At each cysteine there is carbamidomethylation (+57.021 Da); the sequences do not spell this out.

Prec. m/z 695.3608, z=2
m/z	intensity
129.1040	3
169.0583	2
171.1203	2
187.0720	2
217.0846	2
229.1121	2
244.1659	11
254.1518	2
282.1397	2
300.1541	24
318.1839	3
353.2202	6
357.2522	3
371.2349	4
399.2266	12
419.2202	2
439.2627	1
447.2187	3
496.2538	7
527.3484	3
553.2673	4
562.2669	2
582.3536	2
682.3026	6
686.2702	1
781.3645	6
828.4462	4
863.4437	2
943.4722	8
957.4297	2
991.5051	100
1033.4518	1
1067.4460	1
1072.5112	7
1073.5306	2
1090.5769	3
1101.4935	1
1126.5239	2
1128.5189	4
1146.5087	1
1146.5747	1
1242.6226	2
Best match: EGLVPLVEYNEK [strong]
Elemental formula: C63H100N14O21 | Calculated mass: 1388.7187 Da | Error: -8.4 ppm | Share of listed intensity explained: 65% | Backbone bonds with an ion: 6 of 11
Labelled peaks:
y4 553.27
y5 682.30
y6 781.36
y8 991.51
y8²⁺ 496.25
y9 1090.58
b2 187.07
b3 300.15
b4 399.23
y9-NH3 1073.53
b2-H2O 169.06
b3-H2O 282.14

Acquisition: The analysed material came from Actinidia chinensis. Sample details: material: extracellular vesicles from pollen; treatment: germinated pollen; medium: germination medium (10% sucrose, boric acid, calcium nitrate). Protein digestion was performed with trypsin. MS used: TripleTOF 6600.